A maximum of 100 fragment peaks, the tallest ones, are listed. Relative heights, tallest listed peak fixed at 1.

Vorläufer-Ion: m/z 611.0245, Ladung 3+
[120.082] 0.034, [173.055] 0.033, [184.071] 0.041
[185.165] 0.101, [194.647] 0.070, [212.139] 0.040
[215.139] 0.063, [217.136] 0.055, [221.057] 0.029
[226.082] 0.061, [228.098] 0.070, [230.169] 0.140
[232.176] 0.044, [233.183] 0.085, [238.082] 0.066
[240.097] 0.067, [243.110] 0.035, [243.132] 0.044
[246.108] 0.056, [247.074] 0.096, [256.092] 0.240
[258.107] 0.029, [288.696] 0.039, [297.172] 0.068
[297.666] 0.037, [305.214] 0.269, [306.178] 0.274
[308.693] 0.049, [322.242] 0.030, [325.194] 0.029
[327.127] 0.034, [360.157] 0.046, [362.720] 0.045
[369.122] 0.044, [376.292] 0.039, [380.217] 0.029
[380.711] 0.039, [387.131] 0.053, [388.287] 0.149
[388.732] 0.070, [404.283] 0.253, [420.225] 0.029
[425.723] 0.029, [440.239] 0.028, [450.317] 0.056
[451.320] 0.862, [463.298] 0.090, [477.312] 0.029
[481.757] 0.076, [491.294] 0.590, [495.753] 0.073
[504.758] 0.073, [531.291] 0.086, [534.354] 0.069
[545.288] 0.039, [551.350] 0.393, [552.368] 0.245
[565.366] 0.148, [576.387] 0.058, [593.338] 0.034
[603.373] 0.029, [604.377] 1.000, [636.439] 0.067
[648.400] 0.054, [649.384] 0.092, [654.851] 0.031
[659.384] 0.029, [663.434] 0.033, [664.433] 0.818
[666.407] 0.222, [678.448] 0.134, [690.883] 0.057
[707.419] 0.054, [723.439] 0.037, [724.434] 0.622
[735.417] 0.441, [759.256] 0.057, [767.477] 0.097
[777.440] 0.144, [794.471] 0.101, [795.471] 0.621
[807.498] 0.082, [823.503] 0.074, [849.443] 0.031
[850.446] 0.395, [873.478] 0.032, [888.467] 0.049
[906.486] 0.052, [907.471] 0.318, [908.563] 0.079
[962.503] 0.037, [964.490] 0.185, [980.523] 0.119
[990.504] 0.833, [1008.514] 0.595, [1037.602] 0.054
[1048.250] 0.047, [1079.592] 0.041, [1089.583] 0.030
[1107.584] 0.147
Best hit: (tmtpro)-VFLMIEQNTK(tmtpro) - 99%
Modifications: a TMTpro tag on the N-terminus and a TMTpro tag on K10
Molecular formula: C71[13C]14H141N15[15N]4O22S
Protein match: Alpha-1-antitrypsin (SERPINA1, P01009)
Taxon: Homo sapiens
Measured neutral mass: 1830.052 Da
Termini: one end was not made by the enzyme
Order not shown by the fragments: none
Peaks accounted for: y1 = 451.320; b3 = 664.433; b4 = 795.471; b2 = 551.350; whole tag = 305.214; b1 = 404.283; y2 = 552.368; y3 = 666.407; y4-NH3 = 777.440; y4 = 794.471; a4 = 767.477; y3-NH3 = 649.384; b5 = 908.563; y4-H2O++ = 388.732; y2-H2O = 534.354; a3 = 636.439; y3-H2O = 648.400; b6 = 1037.602; y5-NH3 = 906.486; a1 = 376.292; immonium F = 120.082; y3-NH3++ = 325.194

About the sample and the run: The biological source of the sample is Homo sapiens. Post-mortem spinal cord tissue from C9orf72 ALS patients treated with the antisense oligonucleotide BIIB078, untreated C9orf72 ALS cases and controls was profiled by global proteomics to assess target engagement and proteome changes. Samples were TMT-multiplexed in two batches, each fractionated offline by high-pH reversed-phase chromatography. Protein cleavage by trypsin. Instrument: Orbitrap Astral (fragmentation by HCD).